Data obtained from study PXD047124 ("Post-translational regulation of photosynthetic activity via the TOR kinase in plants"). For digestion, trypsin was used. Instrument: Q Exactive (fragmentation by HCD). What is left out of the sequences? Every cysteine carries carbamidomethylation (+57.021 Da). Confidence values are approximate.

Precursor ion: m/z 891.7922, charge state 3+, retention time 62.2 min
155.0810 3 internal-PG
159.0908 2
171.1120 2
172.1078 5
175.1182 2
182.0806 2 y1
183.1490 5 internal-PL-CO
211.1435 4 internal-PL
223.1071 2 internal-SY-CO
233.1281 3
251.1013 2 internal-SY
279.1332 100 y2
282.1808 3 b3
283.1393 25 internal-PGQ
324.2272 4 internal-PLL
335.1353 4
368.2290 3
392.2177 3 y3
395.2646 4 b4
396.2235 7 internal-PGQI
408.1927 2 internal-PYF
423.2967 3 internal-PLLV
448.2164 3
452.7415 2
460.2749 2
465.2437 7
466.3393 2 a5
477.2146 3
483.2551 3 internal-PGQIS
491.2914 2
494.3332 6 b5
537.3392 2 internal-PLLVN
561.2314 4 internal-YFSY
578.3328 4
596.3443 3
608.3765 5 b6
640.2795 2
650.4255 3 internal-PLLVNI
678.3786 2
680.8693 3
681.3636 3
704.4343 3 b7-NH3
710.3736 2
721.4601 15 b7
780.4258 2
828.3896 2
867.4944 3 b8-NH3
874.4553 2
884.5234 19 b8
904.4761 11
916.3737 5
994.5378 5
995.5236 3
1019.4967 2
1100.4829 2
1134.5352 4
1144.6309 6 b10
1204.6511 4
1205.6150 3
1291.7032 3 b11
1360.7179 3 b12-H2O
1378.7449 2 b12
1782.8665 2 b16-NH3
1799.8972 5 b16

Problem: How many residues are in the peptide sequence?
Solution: Residue count: 24.

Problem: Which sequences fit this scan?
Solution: APLLVNIYPYFSYSGNPGQISLPY, 0.99

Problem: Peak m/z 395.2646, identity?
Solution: Assignment for m/z 395.2646: b4, i.e. the first 4 residues (APLL), charge 1+.